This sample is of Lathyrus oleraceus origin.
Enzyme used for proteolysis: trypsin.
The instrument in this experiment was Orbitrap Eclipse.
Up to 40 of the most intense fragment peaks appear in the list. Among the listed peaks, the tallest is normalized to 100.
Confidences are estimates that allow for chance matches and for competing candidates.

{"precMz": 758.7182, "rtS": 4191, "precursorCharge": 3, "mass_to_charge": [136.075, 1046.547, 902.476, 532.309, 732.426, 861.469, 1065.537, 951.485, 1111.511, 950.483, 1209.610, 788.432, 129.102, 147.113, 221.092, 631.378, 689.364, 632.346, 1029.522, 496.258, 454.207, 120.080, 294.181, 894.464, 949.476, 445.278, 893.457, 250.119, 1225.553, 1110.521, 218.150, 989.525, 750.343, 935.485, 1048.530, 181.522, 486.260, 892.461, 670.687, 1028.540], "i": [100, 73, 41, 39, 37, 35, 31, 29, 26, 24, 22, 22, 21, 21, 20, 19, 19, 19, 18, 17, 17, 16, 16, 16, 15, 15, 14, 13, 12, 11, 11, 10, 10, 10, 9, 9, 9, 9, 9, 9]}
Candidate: KQDFIGVNYYGQETVSGAGLK (confidence 99%)
Molecular formula: C102H156N26O33 | Theoretical neutral mass: 2273.1328 Da | Precursor mass error: -0.0 ppm | Backbone bonds with an ion: 13 of 20 | Source protein: Beta-glucosidase-like sfr2 (KIW84_040807, A0A9D4X830) | Position in protein: 389-409 | Order not fixed by the main ion series: K1-I5, G17-L20
Assignments:
120.080	b2-H2O^2
129.102	y1-H2O
136.075	immonium Y
147.113	y1
221.092	internal YG
445.278	y5
486.260	y10-H2O^2
532.309	y6
631.378	y7
632.346	b5
689.364	b6
732.426	y8
788.432	b7
861.469	y9
902.476	b8
989.525	y10
1028.540	y11-H2O
1029.522	y11-NH3
1046.547	y11
1065.537	b9
1209.610	y12